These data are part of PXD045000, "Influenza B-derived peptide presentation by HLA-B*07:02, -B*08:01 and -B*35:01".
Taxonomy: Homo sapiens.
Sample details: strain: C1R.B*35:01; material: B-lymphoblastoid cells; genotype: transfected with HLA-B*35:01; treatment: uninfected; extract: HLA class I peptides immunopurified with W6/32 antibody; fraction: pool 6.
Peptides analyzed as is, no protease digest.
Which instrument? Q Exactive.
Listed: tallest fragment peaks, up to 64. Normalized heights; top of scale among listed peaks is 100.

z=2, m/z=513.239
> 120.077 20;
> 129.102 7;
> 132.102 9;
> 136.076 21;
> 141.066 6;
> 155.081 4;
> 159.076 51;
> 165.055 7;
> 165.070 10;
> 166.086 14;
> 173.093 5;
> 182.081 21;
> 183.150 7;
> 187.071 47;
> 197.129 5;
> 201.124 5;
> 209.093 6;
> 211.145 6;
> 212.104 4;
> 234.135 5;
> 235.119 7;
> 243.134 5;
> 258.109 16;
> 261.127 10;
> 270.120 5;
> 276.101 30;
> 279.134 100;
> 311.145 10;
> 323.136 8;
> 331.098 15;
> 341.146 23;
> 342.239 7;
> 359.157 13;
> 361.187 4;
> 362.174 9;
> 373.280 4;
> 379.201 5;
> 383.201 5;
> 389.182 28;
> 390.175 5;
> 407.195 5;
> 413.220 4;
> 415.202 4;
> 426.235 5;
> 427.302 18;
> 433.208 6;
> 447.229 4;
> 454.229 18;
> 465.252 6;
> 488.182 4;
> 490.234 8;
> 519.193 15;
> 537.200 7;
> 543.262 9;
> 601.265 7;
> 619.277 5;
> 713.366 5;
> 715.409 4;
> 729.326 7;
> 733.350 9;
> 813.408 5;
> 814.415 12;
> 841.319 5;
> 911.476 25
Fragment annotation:
ion	m/z
immonium Y	136.076
int AT-H2O	155.081
a2	159.076
int AT	173.093
y1	182.081
b2	187.071
b3	258.109
int IM(ox)	261.127
int M(ox)Q	276.101
y2	279.134
b4-H2O	341.146
b4	359.157
int TIM(ox)	362.174
y3-H2O	389.182
y3	407.195
b5-H2O	454.229
int TIM(ox)Q	490.234
y4-NH3	537.200
b6-H2O	601.265
b6	619.277
b7-H2O	729.326
Shortlist: {"DAATIM(ox)QPY": "99%"}
Modified residues: oxidation on M6 | Elemental formula: C44H68N10O16S | Explained intensity: 57% | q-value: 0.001 | Taxon: Homo sapiens | Measured neutral mass: 1024.463 Da | Order not shown by the fragments: D1-A2, I5-M6